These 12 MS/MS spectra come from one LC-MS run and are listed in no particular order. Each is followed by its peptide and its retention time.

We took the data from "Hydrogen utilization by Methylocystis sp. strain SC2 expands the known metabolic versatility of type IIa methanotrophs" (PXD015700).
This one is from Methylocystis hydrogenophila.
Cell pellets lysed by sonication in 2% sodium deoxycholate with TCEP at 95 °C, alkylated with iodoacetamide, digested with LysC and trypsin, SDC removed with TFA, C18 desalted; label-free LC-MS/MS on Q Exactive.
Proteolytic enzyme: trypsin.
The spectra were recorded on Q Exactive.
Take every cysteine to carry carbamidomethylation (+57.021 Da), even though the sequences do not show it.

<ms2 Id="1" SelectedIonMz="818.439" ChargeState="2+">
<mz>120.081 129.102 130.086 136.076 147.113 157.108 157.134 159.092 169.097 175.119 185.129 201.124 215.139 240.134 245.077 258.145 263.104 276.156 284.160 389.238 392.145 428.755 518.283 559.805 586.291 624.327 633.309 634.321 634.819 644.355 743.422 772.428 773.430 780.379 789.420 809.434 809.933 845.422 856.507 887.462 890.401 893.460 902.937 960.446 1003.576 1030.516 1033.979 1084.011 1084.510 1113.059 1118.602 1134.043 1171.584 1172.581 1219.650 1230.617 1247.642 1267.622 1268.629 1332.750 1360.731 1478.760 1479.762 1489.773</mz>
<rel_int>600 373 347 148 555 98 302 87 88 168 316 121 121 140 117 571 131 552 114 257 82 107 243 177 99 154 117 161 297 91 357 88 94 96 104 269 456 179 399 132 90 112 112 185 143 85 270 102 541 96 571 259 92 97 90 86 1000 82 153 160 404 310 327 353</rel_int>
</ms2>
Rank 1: RPYQVVLFDEIEK
Chance of being right: 0.99
Also possible: n/a
Interpreted peaks: 120.081: F immonium, 129.102: y1-H2O, 130.086: y1-NH3, 136.076: Y immonium, 147.113: y1, 245.077: internal-DE, 258.145: y2-H2O, 263.104: internal-FD, 276.156: y2, 389.238: y3, 392.145: internal-FDE, 428.755: b7++, 518.283: y4, 559.805: b9++, 624.327: b10++, 633.309: y5, 644.355: b5, 743.422: b6, 780.379: y6, 809.434: p-H2O++, 809.933: p-NH3++, 856.507: b7, 893.460: y7, 1003.576: b8, 1118.602: b9, 1219.650: y10, 1230.617: b10-NH3, 1247.642: b10, 1360.731: b11, 1479.762: y12, 1489.773: b12
tR = 76.4 min

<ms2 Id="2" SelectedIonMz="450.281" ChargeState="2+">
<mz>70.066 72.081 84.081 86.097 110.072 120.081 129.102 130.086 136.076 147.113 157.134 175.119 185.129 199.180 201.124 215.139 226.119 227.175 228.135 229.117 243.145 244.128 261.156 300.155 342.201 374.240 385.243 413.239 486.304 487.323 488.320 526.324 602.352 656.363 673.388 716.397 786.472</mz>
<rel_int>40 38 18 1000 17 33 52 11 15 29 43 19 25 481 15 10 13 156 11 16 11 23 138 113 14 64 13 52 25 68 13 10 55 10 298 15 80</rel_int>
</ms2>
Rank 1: LLADILNK
Chance of being right: 0.99
Also possible: n/a
Interpreted peaks: 84.081: K-NH3 immonium, 86.097: L/I immonium, 129.102: y1-H2O, 130.086: y1-NH3, 147.113: y1, 157.134: internal-LA-CO, 185.129: internal-LA, 199.180: a2, 201.124: internal-DI-CO, 227.175: b2, 228.135: internal-LN, 229.117: internal-DI, 243.145: y2-H2O, 244.128: y2-NH3, 261.156: y2, 300.155: internal-LAD, 342.201: internal-DIL, 374.240: y3, 385.243: a4, 413.239: b4, 487.323: y4, 526.324: b5, 602.352: y5, 656.363: y6-NH3, 673.388: y6, 786.472: y7
tR = 66.3 min

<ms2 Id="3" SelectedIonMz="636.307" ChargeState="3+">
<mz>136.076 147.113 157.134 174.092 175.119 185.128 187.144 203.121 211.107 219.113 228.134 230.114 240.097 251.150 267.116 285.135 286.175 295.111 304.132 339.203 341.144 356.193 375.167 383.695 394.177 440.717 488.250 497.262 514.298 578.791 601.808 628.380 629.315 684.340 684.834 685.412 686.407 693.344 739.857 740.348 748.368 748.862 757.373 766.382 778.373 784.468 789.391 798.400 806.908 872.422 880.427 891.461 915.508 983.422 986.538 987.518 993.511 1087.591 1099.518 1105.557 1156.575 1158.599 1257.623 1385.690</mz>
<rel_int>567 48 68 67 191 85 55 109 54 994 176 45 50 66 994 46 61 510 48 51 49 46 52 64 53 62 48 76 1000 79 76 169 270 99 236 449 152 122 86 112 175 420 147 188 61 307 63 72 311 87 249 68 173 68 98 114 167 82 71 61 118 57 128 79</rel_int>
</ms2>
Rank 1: YMVQQTYLNHDPIER
Chance of being right: 0.99
Also possible: n/a
Interpreted peaks: 136.076: Y immonium, 175.119: y1, 228.134: internal-VQ, 230.114: internal-QT, 267.116: a2, 295.111: b2, 356.193: internal-VQQ, 383.695: y6++, 394.177: b3, 440.717: y7++, 488.250: y8-H2O++, 497.262: y8++, 514.298: y4, 578.791: y9++, 684.340: y11-H2O++, 684.834: y11-NH3++, 693.344: y11++, 748.368: y6-H2O, 748.862: y12-NH3++, 757.373: y12++, 766.382: y6, 798.400: y13-NH3++, 806.908: y13++, 872.422: y14++, 880.427: y7, 993.511: y8, 1156.575: y9, 1257.623: y10, 1385.690: y11
tR = 56.2 min

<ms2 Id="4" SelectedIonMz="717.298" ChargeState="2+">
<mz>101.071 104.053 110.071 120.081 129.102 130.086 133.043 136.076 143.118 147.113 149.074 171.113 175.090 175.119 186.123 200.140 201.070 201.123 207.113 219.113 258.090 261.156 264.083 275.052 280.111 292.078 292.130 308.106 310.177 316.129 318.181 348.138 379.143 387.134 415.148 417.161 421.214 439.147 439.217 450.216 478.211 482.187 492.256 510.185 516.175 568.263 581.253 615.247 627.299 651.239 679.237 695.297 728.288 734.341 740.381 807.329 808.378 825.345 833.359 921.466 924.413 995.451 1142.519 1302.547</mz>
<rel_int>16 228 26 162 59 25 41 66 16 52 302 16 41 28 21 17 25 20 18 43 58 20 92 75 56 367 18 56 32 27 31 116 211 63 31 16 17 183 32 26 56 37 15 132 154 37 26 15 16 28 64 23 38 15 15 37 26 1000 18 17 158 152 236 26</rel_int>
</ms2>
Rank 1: MCFAVPCEEYK
Chance of being right: 0.99
Also possible: n/a
Interpreted peaks: 104.053: M immonium, 120.081: F immonium, 129.102: y1-H2O, 130.086: y1-NH3, 133.043: C(cam) immonium, 136.076: Y immonium, 143.118: internal-AV-CO, 147.113: y1, 171.113: internal-AV, 219.113: internal-FA, 258.090: internal-PC, 264.083: a2, 280.111: internal-CF-CO, 292.078: b2, 308.106: internal-CF, 310.177: y2, 318.181: internal-FAV, 379.143: internal-CFA, 387.134: internal-PCE, 439.147: b3, 439.217: y3, 478.211: internal-CFAV, 482.187: a4, 510.185: b4, 516.175: internal-PCEE, 568.263: y4, 679.237: internal-PCEEY, 728.288: y5, 807.329: y6-H2O, 825.345: y6, 924.413: y7, 995.451: y8, 1142.519: y9, 1302.547: y10
tR = 63.4 min

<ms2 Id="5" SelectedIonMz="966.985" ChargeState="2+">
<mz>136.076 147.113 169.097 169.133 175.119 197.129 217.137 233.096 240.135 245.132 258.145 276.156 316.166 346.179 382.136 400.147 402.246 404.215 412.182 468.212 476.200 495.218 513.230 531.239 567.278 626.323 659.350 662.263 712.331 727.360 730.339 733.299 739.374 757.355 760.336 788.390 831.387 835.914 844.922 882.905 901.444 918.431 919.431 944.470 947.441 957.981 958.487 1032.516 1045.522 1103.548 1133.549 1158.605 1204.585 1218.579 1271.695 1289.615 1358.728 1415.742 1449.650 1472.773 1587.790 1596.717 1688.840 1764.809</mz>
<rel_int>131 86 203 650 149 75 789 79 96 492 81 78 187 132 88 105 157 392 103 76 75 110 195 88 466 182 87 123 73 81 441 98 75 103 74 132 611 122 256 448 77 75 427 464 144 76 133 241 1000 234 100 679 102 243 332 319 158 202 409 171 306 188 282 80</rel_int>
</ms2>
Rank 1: LMTDGGSLLTLTYYGAEK
Chance of being right: 0.99
Also possible: n/a
Interpreted peaks: 136.076: Y immonium, 147.113: y1, 217.137: a2, 233.096: internal-MT, 245.132: b2, 258.145: y2-H2O, 276.156: y2, 346.179: b3, 404.215: y4, 567.278: y5, 712.331: y6-H2O, 730.339: y6, 757.355: b8-H2O, 831.387: y7, 835.914: y16-H2O++, 844.922: y16++, 901.444: y17-H2O++, 944.470: y8, 957.981: p-H2O++, 958.487: p-H2O++ isotope, 1045.522: y9, 1158.605: y10, 1271.695: y11, 1358.728: y12, 1415.742: y13, 1472.773: y14, 1587.790: y15, 1688.840: y16
tR = 93.8 min

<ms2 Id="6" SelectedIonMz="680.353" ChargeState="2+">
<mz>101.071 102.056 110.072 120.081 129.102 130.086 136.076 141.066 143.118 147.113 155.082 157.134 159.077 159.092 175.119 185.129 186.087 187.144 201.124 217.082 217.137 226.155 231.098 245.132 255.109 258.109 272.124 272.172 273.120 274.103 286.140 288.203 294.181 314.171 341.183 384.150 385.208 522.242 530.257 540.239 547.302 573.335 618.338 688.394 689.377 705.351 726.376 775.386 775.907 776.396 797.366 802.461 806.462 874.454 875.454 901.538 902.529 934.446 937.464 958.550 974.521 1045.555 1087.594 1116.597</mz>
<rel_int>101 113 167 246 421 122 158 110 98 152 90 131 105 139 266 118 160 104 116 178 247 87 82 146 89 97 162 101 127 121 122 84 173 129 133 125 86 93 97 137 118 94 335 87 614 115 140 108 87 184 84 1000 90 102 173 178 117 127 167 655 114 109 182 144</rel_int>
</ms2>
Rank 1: GGASEGVLAACVLR
Chance of being right: 0.99
Also possible: n/a
Interpreted peaks: 102.056: E immonium, 175.119: y1, 186.087: b3, 255.109: b4-H2O, 273.120: b4, 274.103: internal-SEG, 286.140: internal-EGV, 288.203: y2, 384.150: b5-H2O, 540.239: b7-H2O, 547.302: y4, 618.338: y5, 689.377: y6, 802.461: y7, 958.550: y9, 1087.594: y10
tR = 66.4 min

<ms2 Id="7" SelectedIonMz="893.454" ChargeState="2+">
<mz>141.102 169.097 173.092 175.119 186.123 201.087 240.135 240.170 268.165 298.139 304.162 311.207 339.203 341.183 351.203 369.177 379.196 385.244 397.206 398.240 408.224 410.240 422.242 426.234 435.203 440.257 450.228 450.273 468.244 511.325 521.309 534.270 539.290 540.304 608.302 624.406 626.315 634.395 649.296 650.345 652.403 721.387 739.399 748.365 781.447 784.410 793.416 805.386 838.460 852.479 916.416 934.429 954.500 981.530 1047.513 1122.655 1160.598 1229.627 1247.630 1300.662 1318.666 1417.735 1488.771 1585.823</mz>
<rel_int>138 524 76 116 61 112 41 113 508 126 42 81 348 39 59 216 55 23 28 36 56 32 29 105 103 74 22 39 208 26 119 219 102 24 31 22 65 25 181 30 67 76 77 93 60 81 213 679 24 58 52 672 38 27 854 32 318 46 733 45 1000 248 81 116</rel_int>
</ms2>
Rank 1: AEPAVASLLEGVDVMER
Chance of being right: 0.99
Also possible: n/a
Interpreted peaks: 141.102: internal-PA-CO, 169.097: internal-PA, 173.092: a2, 175.119: y1, 201.087: b2, 268.165: internal-PAV, 298.139: b3, 304.162: y2, 339.203: internal-PAVA, 341.183: a4, 369.177: b4, 385.244: internal-ASLL, 397.206: internal-EPAV, 426.234: internal-PAVAS, 435.203: y3, 468.244: b5, 534.270: y4, 608.302: b7-H2O, 626.315: b7, 649.296: y5, 721.387: b8-H2O, 739.399: b8, 748.365: y6, 784.410: y15-H2O++, 793.416: y15++, 805.386: y7, 852.479: b9, 916.416: y8-H2O, 934.429: y8, 981.530: b10, 1047.513: y9, 1160.598: y10, 1229.627: y11-H2O, 1247.630: y11, 1300.662: y12-H2O, 1318.666: y12, 1417.735: y13, 1488.771: y14, 1585.823: y15
tR = 105.6 min

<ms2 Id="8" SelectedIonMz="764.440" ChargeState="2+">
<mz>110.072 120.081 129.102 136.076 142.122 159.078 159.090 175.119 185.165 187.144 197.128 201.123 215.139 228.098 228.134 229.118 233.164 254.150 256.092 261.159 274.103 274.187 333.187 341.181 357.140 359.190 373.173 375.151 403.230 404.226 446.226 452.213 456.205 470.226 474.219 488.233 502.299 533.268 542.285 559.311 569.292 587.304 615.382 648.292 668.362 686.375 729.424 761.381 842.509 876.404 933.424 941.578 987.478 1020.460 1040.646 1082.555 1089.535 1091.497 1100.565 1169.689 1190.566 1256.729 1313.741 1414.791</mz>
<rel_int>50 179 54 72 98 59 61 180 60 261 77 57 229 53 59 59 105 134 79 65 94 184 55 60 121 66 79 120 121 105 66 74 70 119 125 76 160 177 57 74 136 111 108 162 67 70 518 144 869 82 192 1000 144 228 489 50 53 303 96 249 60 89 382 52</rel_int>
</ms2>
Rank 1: LTGSEVVINIVEVR
Chance of being right: 0.99
Also possible: n/a
Interpreted peaks: 159.078: internal-TG, 175.119: y1, 187.144: a2, 197.128: b2-H2O, 201.123: internal-EV-CO, 215.139: b2, 228.134: internal-IN, 229.118: internal-EV, 254.150: b3-H2O, 256.092: internal-GSE-H2O, 274.103: internal-GSE, 274.187: y2, 341.181: b4-H2O, 359.190: b4, 373.173: internal-GSEV, 375.151: internal-TGSE, 403.230: y3, 470.226: b5-H2O, 488.233: b5, 502.299: y4, 559.311: a6, 569.292: b6-H2O, 587.304: b6, 615.382: y5, 668.362: b7-H2O, 686.375: b7, 729.424: y6, 842.509: y7, 941.578: y8, 1040.646: y9, 1169.689: y10, 1256.729: y11, 1313.741: y12, 1414.791: y13
tR = 90.2 min

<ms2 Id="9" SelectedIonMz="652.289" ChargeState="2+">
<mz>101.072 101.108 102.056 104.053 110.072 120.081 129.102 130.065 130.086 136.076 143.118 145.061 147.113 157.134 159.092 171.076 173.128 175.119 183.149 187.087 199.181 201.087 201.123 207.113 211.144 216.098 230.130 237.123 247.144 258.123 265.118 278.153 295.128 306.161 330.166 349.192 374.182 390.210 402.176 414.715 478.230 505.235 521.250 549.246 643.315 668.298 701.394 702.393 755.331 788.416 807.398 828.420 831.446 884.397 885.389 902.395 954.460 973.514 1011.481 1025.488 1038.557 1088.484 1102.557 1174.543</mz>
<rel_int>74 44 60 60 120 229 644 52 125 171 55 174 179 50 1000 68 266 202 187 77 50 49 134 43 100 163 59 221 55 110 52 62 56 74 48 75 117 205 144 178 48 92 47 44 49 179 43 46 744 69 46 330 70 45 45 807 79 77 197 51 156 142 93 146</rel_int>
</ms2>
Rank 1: SGAWFSYDSQR
Chance of being right: 0.99
Also possible: n/a
Interpreted peaks: 101.072: Q immonium, 120.081: F immonium, 136.076: Y immonium, 145.061: b2, 159.092: W immonium, 175.119: y1, 216.098: b3, 230.130: internal-AW-CO, 258.123: internal-AW, 374.182: a4, 390.210: y3, 402.176: b4, 505.235: y4, 521.250: a5, 549.246: b5, 668.298: y5, 755.331: y6, 884.397: y7-H2O, 902.395: y7, 1088.484: y8
Further peaks fit a co-eluting peptide: KYGFESLEAMK/2 at m/z 651.82, with 147.113: y1, 278.153: y2, 349.192: y3, 478.230: y4, 954.460: b8, 1011.481: y9, 1025.488: b9, 1174.543: y10
tR = 58.2 min

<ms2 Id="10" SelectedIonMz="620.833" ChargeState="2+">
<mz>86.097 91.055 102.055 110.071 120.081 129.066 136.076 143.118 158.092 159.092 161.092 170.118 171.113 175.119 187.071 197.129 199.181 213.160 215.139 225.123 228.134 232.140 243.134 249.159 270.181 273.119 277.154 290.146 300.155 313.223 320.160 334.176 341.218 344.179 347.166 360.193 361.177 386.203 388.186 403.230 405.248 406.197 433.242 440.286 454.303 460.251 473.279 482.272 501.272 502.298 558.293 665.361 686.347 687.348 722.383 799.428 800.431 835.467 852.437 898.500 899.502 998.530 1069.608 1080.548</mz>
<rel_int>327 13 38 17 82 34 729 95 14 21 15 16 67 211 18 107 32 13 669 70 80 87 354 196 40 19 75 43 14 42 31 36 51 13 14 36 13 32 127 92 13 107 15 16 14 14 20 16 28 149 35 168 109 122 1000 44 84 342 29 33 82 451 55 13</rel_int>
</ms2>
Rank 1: EIYLGYVLDR
Chance of being right: 0.99
Also possible: n/a
Interpreted peaks: 86.097: L/I immonium, 102.055: a1, 136.076: Y immonium, 143.118: internal-LG-CO, 158.092: y1-NH3, 171.113: internal-LG, 175.119: y1, 213.160: internal-VL, 215.139: a2, 225.123: b2-H2O, 243.134: b2, 249.159: internal-IY-CO, 273.119: y2-NH3, 277.154: internal-IY, 290.146: y2, 320.160: internal-GYV, 334.176: internal-YLG, 386.203: y3-NH3, 388.186: b3-H2O, 403.230: y3, 406.197: b3, 433.242: internal-LGYV, 501.272: b4-H2O, 502.298: y4, 558.293: b5-H2O, 665.361: y5, 722.383: y6, 835.467: y7, 998.530: y8
tR = 84.4 min

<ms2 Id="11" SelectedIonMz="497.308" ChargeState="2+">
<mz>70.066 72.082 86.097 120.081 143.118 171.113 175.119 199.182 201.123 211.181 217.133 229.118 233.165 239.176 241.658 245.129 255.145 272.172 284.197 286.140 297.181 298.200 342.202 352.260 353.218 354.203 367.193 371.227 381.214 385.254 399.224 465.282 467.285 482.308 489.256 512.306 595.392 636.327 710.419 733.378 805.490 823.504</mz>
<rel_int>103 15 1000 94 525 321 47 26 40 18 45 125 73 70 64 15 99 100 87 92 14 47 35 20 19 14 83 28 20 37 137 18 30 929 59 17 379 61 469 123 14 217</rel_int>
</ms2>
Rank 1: GLLDLPLPR
Chance of being right: 0.99
Also possible: n/a
Interpreted peaks: 70.066: P immonium, 86.097: L/I immonium, 143.118: a2, 171.113: b2, 175.119: y1, 201.123: internal-LD-CO, 229.118: internal-LD, 241.658: y4++, 255.145: y2-NH3, 272.172: y2, 284.197: b3, 298.200: y5++, 342.202: internal-LLD, 371.227: a4, 381.214: b4-H2O, 385.254: y3, 399.224: b4, 465.282: y4-NH3, 482.308: y4, 512.306: b5, 595.392: y5, 710.419: y6, 805.490: y7-H2O, 823.504: y7
tR = 93.9 min

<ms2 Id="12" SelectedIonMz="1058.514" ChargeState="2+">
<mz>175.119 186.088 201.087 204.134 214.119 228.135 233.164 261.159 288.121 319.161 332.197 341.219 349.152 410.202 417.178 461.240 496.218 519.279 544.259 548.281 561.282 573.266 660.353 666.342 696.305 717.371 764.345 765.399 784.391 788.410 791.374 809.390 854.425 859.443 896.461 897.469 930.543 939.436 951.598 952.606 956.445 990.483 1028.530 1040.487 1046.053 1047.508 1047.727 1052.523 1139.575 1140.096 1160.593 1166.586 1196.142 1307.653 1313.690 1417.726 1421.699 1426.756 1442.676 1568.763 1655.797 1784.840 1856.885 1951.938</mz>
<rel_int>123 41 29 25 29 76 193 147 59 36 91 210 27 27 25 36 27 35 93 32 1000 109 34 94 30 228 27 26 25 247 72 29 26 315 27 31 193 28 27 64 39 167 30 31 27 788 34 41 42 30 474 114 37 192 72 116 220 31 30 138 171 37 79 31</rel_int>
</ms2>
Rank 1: FIAESFNFLGMAAGVPSAMR
Chance of being right: 0.90
Also possible: n/a
Interpreted peaks: 175.119: y1, 201.087: internal-AE, 228.135: internal-AGV, 233.164: a2, 261.159: b2, 288.121: internal-AES, 332.197: b3, 349.152: internal-SFN, 461.240: b4, 496.218: internal-SFNF, 544.259: y5-NH3, 561.282: y5, 660.353: y6, 717.371: y7, 788.410: y8, 791.374: b7-H2O, 809.390: b7, 859.443: y9, 939.436: b8-NH3, 956.445: b8, 990.483: y10, 1047.508: y11, 1052.523: b9-NH3, 1160.593: y12, 1307.653: y13, 1421.699: y14, 1568.763: y15, 1655.797: y16, 1784.840: y17, 1951.938: y19-NH3
tR = 117.5 min